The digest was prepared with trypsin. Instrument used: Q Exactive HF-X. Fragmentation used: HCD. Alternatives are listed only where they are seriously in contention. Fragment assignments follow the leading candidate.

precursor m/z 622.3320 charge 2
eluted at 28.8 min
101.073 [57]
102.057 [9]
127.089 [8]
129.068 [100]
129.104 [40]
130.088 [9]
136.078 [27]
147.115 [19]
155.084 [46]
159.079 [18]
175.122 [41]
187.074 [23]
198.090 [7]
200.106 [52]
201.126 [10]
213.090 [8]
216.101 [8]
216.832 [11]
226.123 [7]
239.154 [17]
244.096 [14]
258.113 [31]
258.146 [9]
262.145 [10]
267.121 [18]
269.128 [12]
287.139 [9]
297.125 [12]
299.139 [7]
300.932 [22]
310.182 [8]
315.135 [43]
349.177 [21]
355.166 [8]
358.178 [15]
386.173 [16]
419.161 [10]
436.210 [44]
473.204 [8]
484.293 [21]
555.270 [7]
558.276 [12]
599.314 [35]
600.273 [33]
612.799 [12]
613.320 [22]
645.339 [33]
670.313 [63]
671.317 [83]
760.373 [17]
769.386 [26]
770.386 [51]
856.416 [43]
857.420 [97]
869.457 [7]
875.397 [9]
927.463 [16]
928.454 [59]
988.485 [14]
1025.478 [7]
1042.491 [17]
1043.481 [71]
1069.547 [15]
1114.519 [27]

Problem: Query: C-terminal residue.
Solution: R, that is, arginine.

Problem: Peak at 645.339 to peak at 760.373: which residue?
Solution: The residue matching the gap of 115.034 is aspartate (D), residue mass 115.027.

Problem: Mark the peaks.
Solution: 175.122 y1 +R, 645.339 y6, 760.373 y7 +D, 875.397 y8 +D, 988.485 y9 +I, 484.293 b4, 599.314 b5 +D, 869.457 b8 +AAQ, 1069.547 b10 +AE, 287.139 y2-NH3, 358.178 y3-NH3, 239.154 b2-NH3, 613.320 p-H2O(2+), 101.073 imm Q, 102.057 imm E

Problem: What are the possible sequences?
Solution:
* VRIDDAAQAER, 0.99
Likely also present: GAADASVAYSSDK, charge 2, m/z 621.30; its peaks: 129.068 b2, 147.115 y1, 200.106 b3, 262.145 y2, 315.135 b4, 349.177 y3, 386.173 b5, 436.210 y4, 473.204 b6, 670.313 y6, 769.386 y7, 856.416 y8